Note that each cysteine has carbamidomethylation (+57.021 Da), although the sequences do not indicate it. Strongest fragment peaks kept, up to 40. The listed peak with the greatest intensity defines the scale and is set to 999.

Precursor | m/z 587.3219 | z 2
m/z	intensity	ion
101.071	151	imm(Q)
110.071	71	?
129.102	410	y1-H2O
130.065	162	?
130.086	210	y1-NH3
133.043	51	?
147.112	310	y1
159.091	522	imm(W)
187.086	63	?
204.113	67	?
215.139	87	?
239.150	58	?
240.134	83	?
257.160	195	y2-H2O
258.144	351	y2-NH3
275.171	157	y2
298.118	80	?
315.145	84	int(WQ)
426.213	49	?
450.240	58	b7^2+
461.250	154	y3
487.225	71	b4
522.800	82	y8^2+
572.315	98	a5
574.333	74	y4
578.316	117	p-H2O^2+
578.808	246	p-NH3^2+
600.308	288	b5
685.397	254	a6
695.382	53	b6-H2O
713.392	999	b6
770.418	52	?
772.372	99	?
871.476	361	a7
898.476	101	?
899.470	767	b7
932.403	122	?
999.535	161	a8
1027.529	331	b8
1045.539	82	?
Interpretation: ERNSILWQK (near certain, 99%)
Chemical formula: C52H84N16O15 | Monoisotopic mass: 1172.6302 Da | Precursor error: -0.8 ppm | Explained intensity: 84% | Bonds covered: 6 of 8 | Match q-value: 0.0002 | Stretches of unproven order: R2-S4

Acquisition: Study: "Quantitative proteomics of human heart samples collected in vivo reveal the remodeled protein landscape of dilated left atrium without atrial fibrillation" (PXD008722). Sampled organism(s): Homo sapiens. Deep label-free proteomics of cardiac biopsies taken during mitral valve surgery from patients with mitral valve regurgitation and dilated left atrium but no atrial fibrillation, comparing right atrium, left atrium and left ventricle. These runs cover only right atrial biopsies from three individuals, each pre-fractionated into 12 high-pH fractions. Experimental condition: material: right atrium biopsy; clinical group: mitral valve regurgitation; fraction: 3. Proteins were cut into peptides with trypsin. Spectra from Q Exactive, fragmentation method HCD.